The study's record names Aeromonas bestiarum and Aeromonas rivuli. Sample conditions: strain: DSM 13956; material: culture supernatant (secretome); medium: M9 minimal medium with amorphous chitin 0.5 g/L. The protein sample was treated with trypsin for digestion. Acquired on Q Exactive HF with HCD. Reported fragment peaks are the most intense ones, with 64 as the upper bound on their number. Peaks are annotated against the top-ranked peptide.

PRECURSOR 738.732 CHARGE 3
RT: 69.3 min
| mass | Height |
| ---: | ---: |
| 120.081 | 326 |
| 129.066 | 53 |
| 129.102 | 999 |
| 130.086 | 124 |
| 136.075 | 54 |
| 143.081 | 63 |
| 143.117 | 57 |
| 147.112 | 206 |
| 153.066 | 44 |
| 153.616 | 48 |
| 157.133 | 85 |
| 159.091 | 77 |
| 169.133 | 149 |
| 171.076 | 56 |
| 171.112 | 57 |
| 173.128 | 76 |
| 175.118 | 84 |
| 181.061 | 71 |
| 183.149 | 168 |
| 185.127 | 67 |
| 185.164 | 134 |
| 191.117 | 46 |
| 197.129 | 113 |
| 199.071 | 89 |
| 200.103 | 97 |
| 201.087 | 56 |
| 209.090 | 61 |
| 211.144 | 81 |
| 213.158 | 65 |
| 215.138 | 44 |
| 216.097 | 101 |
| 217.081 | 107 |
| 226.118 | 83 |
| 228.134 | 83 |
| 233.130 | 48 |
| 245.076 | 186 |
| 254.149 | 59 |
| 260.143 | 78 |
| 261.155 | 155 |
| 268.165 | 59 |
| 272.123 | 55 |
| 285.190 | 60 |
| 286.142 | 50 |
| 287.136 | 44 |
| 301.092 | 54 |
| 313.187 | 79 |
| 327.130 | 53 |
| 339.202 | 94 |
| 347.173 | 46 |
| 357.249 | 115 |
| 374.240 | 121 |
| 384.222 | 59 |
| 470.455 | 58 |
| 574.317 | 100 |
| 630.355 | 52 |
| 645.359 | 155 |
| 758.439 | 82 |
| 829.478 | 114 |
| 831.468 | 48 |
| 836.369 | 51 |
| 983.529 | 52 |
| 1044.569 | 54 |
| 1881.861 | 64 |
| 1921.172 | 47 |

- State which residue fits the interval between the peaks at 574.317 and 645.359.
  The match is alanine (A): gap 71.042, residue mass 71.037.

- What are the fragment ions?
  [(147.112, "y1 +K"), (261.155, "y2 +N"), (374.240, "y3 +L"), (574.317, "y5 +AE"), (645.359, "y6 +A"), (758.439, "y7 +L"), (829.478, "y8 +A"), (1044.569, "y10 +SQ"), (260.143, "b2 +MK"), (347.173, "b3 +S"), (129.102, "y1-H2O"), (130.086, "y1-NH3")]

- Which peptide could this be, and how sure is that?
  MKSPIGLDTVQSQALAAELNK
Confidence: near certain

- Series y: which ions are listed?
  y1, y2, y3, y5, y6, y7, y8 and y10.

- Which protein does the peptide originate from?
  DNA starvation/stationary phase protection protein (KAM382_36270, A0ABD0BBJ0, Aeromonas caviae), residues 1 to 21; it is shared, with other genes numbering 3.

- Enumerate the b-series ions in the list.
  b2 and b3.